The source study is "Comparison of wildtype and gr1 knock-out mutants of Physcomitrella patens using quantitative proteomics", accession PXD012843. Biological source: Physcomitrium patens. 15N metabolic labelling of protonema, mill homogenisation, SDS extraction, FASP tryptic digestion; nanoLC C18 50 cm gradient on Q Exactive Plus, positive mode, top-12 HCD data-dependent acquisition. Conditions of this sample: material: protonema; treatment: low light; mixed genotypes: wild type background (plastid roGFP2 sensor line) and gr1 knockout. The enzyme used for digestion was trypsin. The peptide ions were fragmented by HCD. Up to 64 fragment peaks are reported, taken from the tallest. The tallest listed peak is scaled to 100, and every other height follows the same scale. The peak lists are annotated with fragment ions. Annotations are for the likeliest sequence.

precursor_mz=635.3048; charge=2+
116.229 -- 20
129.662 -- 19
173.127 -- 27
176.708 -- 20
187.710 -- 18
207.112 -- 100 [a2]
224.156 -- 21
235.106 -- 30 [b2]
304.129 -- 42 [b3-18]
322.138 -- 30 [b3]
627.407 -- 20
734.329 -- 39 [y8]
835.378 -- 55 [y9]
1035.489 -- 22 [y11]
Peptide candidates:
* SFSLTGGSEDAAK, 90%
Modified residues: none; Molecular formula: C53H84N14O22; Calculated mass: 1268.5885 Da; Mass error: +5.2 ppm; Intensity explained: 69%; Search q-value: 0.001; Protein match: PPIase cyclophilin-type domain-containing protein (LOC112293731, A0A2K1J9Z3); Protein's organism: Physcomitrium patens; Precursor neutral mass: 1268.595 Da; Stretches of unproven order: S1-F2, G6-K13